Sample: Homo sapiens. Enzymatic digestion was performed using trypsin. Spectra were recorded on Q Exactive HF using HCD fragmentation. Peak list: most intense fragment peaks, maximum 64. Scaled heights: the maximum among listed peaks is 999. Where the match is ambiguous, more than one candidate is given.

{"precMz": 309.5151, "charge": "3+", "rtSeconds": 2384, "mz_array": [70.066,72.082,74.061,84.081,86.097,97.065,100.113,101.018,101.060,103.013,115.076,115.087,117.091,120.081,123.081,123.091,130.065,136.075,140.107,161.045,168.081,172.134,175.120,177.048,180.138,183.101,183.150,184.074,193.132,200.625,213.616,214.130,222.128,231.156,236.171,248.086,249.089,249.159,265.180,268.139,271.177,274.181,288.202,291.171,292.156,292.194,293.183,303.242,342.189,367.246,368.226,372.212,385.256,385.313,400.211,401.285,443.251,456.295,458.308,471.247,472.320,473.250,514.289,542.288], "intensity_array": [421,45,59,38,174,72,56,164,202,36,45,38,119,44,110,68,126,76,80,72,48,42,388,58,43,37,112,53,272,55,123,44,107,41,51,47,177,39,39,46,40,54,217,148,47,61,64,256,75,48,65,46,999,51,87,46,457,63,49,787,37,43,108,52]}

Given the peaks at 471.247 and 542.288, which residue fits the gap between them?
Gap: 71.041 | Match: alanine (A) | Residue mass: 71.037

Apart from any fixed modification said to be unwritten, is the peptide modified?
No, none to report.

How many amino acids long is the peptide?
The peptide is 8 residues long.

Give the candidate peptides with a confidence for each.
RGWAAPIR (firm)

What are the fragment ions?
70.066 imm(P), 86.097 imm(L/I), 175.120 y1, 193.132 y3++, 214.130 b2, 271.177 y2-NH3, 288.202 y2, 367.246 y3-H2O, 368.226 y3-NH3, 372.212 a3, 385.256 y3, 400.211 b3, 443.251 a4, 456.295 y4, 471.247 b4, 514.289 a5, 542.288 b5

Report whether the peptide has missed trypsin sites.
The chain stayed uncut after R1, which makes 1.

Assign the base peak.
m/z 385.256 is y3: the last 3 residues (PIR), charge 1+.